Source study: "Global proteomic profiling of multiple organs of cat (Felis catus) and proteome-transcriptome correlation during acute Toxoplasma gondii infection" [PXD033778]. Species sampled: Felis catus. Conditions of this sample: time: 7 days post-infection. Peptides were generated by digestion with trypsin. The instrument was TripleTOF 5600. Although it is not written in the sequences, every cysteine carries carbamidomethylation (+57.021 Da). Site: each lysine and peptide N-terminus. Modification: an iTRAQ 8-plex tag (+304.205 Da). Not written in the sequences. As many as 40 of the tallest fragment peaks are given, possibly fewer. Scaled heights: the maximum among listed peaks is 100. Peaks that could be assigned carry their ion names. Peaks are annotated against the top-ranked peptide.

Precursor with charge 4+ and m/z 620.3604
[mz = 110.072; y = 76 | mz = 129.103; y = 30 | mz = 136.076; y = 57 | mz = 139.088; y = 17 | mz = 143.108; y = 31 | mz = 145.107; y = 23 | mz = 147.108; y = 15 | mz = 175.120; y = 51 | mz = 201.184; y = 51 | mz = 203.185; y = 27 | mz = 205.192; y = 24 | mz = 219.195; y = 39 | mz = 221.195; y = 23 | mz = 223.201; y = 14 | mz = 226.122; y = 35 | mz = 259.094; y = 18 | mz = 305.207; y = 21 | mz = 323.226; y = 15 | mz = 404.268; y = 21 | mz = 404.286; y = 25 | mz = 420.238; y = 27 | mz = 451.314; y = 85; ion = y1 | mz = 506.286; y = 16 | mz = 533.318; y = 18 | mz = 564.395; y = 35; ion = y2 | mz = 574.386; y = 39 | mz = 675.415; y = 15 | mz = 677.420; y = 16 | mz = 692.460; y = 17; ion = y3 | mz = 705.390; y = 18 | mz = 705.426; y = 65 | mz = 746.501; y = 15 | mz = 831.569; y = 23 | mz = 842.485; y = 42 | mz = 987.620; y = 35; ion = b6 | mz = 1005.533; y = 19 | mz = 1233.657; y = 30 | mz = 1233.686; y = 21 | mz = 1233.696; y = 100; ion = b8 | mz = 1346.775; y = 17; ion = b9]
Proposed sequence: RVSVLQMDITNPQQIK
Probability: 0.90
Other candidates: nothing close
PTMs: only the fixed ones
Error: -5.0 ppm
Matched intensity: 23%
Taxon: Felis catus
Order not shown by the fragments: R1-Q6, M7-D8, T10-Q13